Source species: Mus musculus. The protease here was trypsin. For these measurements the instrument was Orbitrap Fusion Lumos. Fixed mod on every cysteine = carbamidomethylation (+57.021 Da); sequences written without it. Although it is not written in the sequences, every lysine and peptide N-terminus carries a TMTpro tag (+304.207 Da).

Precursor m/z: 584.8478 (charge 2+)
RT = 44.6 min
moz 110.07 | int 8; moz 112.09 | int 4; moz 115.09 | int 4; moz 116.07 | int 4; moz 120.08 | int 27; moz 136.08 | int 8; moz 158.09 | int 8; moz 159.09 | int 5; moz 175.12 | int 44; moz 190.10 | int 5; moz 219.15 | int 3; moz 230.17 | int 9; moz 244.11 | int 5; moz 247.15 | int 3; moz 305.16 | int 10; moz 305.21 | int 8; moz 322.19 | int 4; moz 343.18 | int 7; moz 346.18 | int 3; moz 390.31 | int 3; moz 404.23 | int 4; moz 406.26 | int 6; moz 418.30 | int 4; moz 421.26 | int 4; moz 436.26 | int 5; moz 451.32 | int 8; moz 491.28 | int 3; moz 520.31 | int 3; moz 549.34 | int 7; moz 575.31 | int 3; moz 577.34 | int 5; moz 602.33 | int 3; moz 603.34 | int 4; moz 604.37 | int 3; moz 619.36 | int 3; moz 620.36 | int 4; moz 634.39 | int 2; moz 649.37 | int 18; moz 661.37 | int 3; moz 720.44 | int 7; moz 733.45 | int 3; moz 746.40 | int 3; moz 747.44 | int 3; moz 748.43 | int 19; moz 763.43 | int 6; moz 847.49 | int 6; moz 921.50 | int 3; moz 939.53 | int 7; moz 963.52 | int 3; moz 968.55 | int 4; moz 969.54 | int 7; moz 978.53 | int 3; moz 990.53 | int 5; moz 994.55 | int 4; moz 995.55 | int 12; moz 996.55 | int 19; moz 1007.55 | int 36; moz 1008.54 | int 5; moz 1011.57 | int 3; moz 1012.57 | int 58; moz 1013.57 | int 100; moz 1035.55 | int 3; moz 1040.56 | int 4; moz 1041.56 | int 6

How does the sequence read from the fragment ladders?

Precursor: m/z 584.8478; charge: 2+; neutral mass: 1167.681 Da.

For the y series, read from the C-terminus and start from water plus a proton (19.018):
y1 175.12: +156.10 = R
y2 322.19: +147.07 = F
y3 421.26: +99.07 = V
y5 577.34: +156.08 = a gap that fits G + V (order open)
y6 763.43: +186.09 = W
Remainder from the last y ion to MH+: 405.26 = T with the terminal +304.21

The b series goes from the N-terminus, and its starting value is a proton (1.007):
b1 406.26: +405.25 = T with the terminal +304.21
b3 649.37: +243.11 = a gap that fits G + W (order open)
b4 748.43: +99.06 = V
b5 847.49: +99.06 = V
Spacing between the final b ion and MH+ minus water: 303.19 = a gap that fits F + R (order open)

Given the precursor mass, the b ion at 649.37 and the y ion at 577.34 break bonds that are 57.01 apart: G

The matching sequence is TWGVVFR, which has a calculated mass of 1167.673 Da.

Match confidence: 99%
Fragment matches:
m/z 175.12: y1
m/z 322.19: y2
m/z 421.26: y3
m/z 577.34: y5
m/z 763.43: y6
m/z 406.26: b1
m/z 649.37: b3
m/z 748.43: b4
m/z 847.49: b5
m/z 158.09: y1-NH3
m/z 305.16: y2-NH3
m/z 404.23: y3-NH3
m/z 746.40: y6-NH3
m/z 720.44: a4
m/z 343.18: WGV internal
m/z 112.09: imm R-NH3
m/z 120.08: imm F
m/z 159.09: imm W